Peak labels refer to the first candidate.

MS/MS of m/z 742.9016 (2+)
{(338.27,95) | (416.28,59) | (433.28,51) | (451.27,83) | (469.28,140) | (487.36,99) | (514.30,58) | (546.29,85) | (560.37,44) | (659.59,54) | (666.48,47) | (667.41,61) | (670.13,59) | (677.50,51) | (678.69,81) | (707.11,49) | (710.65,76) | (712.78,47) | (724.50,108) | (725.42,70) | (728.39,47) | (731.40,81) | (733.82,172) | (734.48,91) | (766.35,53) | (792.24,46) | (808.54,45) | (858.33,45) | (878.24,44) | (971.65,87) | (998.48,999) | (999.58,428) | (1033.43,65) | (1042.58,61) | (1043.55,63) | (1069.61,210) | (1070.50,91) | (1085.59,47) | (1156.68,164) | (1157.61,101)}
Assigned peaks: {"y3 +EER": 433.28, "y4 +I": 546.29, "y5 +I": 659.59, "y7^2 +IE": 451.27, "y8 +P": 998.48, "y9 +A": 1069.61, "y10 +S": 1156.68, "b5": 416.28, "b6 +A": 487.36, "b6-H2O": 469.28, "b9-H2O": 808.54, "parent-H2O^2": 733.82, "y8 iso1": 999.58, "y9 iso1": 1070.50, "y10 iso1": 1157.61}
Candidates:
  AGSLSAPIEIIEER (99%)
Formula: C64H109N17O23 | Calculated mass: 1483.7882 Da | Cleavages seen: 7 of 13 | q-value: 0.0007

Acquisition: Species in the dataset: Bathymodiolus thermophilus and Bathymodiolus azoricus. Digestion enzyme: trypsin. MS2 resolution: low (0.5 m/z tolerance).